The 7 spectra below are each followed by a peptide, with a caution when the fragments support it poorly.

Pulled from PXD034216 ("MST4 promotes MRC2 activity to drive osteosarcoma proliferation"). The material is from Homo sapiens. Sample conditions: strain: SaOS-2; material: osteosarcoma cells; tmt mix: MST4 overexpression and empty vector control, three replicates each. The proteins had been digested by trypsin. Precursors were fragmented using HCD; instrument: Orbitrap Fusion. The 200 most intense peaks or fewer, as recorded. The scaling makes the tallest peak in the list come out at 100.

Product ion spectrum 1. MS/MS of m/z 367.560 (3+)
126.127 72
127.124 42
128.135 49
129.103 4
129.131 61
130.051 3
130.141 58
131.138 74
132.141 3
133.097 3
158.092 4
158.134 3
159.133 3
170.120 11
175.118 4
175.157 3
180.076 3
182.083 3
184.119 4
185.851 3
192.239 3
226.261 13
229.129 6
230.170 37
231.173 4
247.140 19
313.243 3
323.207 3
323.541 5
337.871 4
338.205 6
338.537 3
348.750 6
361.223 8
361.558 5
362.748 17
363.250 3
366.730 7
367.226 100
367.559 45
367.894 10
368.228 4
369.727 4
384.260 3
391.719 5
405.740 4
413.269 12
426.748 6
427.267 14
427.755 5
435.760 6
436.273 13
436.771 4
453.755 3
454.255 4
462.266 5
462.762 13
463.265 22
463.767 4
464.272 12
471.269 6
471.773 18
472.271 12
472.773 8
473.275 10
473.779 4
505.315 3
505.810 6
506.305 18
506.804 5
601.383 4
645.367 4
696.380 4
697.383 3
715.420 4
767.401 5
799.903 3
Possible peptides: no reliable match

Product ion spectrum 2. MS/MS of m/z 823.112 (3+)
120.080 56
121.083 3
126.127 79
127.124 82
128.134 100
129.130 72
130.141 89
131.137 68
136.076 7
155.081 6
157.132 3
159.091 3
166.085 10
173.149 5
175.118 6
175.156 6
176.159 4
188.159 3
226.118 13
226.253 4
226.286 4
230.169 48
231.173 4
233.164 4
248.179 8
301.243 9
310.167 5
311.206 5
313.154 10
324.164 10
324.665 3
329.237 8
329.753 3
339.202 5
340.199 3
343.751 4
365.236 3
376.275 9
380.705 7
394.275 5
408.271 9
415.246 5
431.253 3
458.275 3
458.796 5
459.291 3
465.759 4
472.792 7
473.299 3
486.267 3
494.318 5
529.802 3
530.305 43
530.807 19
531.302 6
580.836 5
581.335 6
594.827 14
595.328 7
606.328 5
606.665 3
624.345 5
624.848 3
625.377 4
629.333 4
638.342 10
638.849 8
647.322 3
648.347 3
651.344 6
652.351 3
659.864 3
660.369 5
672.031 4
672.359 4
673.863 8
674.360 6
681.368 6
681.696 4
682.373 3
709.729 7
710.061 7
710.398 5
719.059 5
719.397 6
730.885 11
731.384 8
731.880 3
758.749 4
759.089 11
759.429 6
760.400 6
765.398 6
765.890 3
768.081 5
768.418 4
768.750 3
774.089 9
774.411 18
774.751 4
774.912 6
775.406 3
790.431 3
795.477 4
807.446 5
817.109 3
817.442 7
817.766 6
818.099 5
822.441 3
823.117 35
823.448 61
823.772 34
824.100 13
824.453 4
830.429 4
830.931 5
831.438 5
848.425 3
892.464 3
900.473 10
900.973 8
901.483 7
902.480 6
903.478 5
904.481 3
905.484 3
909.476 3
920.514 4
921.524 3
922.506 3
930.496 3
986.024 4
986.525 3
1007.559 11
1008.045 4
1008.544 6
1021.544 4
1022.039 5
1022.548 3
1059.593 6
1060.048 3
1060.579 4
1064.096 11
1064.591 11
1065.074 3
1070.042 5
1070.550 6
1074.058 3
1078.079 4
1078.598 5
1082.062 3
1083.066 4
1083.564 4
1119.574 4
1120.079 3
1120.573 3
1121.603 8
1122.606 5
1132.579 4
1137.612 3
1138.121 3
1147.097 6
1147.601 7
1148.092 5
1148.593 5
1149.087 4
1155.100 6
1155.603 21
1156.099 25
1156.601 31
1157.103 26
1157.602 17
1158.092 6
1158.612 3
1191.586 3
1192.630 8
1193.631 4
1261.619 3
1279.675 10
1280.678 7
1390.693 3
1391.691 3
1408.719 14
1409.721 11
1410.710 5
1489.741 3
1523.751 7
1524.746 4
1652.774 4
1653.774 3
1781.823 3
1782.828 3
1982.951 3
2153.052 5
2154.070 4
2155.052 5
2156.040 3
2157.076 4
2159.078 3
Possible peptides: unidentified

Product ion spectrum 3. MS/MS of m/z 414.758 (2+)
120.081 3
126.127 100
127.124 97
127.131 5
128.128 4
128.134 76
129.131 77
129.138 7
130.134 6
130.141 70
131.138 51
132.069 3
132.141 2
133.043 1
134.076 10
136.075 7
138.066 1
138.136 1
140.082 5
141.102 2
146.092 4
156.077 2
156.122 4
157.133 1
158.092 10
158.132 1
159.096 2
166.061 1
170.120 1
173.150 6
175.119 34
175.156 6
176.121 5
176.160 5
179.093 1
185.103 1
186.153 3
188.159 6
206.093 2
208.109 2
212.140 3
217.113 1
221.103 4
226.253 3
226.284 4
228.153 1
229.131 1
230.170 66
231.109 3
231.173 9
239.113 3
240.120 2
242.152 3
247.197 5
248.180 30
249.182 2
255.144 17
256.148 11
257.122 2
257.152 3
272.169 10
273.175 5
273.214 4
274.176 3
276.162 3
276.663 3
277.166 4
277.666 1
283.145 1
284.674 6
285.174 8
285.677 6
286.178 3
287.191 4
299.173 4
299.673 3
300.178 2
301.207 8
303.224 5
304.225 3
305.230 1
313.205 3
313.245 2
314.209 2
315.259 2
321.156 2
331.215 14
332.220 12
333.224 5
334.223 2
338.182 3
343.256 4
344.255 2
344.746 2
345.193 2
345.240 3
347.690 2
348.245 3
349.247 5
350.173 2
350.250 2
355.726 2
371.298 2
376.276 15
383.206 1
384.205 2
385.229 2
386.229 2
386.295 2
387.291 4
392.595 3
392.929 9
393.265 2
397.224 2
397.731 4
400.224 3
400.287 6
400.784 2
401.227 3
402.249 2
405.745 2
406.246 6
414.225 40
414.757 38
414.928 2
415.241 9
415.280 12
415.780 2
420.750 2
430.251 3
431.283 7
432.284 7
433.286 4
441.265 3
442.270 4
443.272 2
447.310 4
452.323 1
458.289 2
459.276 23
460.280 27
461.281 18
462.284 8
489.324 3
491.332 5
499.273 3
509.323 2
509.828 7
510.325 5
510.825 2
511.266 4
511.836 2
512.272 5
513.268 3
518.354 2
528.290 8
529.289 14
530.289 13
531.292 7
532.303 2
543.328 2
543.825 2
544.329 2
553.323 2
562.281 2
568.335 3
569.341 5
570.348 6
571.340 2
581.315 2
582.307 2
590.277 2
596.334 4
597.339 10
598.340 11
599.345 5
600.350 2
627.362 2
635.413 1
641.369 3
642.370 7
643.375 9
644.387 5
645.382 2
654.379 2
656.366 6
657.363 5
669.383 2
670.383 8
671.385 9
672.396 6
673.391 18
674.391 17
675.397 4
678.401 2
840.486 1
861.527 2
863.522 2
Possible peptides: no confident match

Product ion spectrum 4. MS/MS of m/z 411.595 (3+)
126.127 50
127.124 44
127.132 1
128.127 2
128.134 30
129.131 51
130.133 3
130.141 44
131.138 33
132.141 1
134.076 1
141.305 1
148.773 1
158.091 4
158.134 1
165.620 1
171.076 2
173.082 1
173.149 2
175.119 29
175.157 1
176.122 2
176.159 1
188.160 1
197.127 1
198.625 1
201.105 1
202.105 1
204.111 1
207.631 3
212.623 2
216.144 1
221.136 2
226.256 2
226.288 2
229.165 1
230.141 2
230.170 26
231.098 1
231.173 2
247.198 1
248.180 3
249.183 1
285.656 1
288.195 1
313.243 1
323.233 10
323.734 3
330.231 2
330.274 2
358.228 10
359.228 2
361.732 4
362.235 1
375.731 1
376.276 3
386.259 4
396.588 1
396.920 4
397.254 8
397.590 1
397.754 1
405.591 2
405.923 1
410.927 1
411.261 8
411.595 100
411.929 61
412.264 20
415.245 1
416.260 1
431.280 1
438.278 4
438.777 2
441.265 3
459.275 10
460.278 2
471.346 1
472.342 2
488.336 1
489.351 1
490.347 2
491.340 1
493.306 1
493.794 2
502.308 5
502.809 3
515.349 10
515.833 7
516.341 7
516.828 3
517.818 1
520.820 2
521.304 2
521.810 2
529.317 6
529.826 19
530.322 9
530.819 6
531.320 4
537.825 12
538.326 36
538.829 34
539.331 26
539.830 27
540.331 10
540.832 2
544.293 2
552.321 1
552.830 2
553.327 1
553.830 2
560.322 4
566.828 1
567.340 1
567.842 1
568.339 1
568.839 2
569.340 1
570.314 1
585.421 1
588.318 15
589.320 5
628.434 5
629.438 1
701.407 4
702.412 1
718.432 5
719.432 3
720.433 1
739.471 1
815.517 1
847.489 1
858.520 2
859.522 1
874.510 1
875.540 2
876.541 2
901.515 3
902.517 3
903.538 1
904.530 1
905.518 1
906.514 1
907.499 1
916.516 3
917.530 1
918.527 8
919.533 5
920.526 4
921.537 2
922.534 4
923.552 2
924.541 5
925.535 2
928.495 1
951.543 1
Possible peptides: not identified

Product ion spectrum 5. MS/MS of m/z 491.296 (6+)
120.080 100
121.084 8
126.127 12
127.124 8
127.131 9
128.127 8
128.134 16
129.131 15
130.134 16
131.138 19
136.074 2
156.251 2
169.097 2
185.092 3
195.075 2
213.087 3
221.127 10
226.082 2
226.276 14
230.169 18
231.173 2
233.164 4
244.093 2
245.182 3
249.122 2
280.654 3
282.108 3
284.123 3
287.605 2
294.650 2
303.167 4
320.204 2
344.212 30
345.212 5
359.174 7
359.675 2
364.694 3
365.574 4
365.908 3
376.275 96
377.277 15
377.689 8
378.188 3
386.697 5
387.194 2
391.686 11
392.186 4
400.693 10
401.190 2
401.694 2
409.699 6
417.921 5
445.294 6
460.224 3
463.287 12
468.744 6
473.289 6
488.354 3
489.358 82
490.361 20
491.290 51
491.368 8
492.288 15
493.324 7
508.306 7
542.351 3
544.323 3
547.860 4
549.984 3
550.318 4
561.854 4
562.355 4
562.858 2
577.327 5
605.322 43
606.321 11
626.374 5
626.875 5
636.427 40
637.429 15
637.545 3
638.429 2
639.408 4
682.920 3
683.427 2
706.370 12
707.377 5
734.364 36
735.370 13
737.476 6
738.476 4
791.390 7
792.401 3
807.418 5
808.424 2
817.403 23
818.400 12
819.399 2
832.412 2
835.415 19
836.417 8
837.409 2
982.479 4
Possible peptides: not identified

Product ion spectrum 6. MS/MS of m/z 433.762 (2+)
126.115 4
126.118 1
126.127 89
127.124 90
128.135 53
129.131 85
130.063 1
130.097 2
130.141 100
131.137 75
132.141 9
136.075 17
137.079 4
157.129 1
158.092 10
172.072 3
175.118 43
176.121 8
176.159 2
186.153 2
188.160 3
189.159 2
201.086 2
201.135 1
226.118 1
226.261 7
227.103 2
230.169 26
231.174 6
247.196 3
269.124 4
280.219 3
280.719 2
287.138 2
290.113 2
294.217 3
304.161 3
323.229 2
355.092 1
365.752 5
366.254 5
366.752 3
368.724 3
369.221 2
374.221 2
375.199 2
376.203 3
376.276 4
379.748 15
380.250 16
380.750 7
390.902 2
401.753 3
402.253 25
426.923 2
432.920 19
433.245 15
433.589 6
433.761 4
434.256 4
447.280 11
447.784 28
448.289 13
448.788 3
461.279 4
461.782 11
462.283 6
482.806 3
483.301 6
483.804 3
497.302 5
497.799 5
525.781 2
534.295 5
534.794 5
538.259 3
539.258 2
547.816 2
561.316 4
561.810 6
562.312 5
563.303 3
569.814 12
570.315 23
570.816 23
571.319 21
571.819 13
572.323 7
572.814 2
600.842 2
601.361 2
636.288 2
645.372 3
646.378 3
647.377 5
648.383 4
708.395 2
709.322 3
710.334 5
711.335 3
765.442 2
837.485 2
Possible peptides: unassigned

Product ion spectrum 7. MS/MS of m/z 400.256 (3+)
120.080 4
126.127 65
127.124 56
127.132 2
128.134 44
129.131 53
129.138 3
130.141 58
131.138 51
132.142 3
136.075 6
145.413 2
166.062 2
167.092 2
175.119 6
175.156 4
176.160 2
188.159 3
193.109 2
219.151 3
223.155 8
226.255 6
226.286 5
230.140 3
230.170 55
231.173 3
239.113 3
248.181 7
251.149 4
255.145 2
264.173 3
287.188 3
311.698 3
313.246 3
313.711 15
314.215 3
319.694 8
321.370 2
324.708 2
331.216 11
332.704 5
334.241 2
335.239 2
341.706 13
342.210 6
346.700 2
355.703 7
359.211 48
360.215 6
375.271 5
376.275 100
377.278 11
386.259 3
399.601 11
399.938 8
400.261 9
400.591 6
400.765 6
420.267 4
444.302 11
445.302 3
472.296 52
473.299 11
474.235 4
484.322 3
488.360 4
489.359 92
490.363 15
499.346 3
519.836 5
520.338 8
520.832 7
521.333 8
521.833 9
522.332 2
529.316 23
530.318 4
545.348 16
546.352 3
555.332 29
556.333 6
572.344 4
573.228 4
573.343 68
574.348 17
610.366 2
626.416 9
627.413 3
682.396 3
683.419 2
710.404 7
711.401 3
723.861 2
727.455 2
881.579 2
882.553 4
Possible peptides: not identified